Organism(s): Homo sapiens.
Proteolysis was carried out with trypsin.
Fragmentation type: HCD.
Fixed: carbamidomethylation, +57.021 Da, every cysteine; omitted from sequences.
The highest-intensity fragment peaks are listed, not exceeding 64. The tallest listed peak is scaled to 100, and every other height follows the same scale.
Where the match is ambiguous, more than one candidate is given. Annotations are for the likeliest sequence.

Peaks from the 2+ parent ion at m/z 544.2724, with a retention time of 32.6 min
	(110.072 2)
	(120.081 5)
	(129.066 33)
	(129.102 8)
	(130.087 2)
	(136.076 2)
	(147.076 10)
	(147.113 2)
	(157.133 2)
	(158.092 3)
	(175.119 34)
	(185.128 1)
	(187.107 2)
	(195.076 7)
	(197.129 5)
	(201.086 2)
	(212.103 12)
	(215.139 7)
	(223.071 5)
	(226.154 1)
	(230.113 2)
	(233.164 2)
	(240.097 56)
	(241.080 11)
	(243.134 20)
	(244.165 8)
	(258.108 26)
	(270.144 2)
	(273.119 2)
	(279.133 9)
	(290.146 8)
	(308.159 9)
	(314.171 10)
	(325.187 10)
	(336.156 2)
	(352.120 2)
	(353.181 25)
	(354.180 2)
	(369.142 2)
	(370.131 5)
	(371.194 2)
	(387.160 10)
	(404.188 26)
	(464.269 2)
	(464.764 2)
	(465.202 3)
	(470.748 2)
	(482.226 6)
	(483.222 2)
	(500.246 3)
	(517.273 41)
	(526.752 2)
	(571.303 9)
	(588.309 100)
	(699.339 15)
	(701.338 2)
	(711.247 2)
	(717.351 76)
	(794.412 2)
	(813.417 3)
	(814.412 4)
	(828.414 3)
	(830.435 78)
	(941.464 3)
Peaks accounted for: 157.133 int AL-CO; 158.092 y1-NH3; 175.119 y1; 185.128 int AL; 201.086 int Q(+0.98)A; 215.139 int LQ(+0.98)-CO; 230.113 a2; 240.097 b2-H2O; 241.080 b2-NH3; 243.134 int LQ(+0.98); 258.108 b2; 273.119 y2-NH3; 290.146 y2; 314.171 int LQ(+0.98)A; 353.181 b3-H2O; 371.194 b3; 387.160 y3-NH3; 404.188 y3; 470.748 y8-H2O 2+; 482.226 b4-H2O; 500.246 y4-NH3; 517.273 y4; 588.309 y5; 699.339 y6-H2O; 717.351 y6; 813.417 y7-NH3; 830.435 y7; 941.464 y8-NH3
Best candidate: EQLQ(+0.98)ALNDR (confidence 99%)
Mods: deamidation on Q4
Chemical formula: C44H74N14O18
Error: -0.3 ppm
Explained intensity: 76%
Protein match: Neurofilament heavy polypeptide (NEFH, P12036)
Location: 99-107
Measured neutral mass: 1086.530 Da